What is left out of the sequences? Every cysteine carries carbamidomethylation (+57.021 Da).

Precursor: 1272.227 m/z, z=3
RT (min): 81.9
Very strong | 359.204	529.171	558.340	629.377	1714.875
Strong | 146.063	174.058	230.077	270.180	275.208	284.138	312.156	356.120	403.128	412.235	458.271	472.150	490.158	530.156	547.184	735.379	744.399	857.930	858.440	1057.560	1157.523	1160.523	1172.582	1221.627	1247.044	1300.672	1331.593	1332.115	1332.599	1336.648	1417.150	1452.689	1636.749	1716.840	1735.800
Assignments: 275.208 [y2], 472.150 [b4-H2O], 490.158 [b4], 529.171 [b5-H2O], 530.156 [b5-NH3], 547.184 [b5], 558.340 [y4], 629.377 [y5], 744.399 [y6], 857.930 [y15 2+], 1057.560 [y9], 1160.523 [y20 2+], 1172.582 [y10], 1300.672 [y11], 1331.593 [y24 2+], 1714.875 [y15]
What it could be:
#1 [Carbamyl]-MNNSGYSDAGLGLGDETDEMPSTEKDLAEDAPWKK | high, 90%
Molecular formula: C159H244N42O63S2
Explained intensity: 46%
Cleavages seen: 12 of 34
Protein: Filamin-C (FLNC, Q14315)
Protein's organism: Homo sapiens
Measured neutral mass: 3813.659 Da
Order not shown by the fragments: M1-S4, Y6-L11, G12-D15, E16-M20, P21-E24, L27-E29, P32-W33

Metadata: Organism of origin: Homo sapiens. Recorded for this sample: clinical group: histologically normal; time: adult; material: gallbladder; extract: basic reversed-phase peptide fractionation; method: basic reversed-phase fractionation, LTQ Orbitrap Elite; fraction: 01. The peptides come from proteins digested with trypsin. Note that fragmentation was by HCD.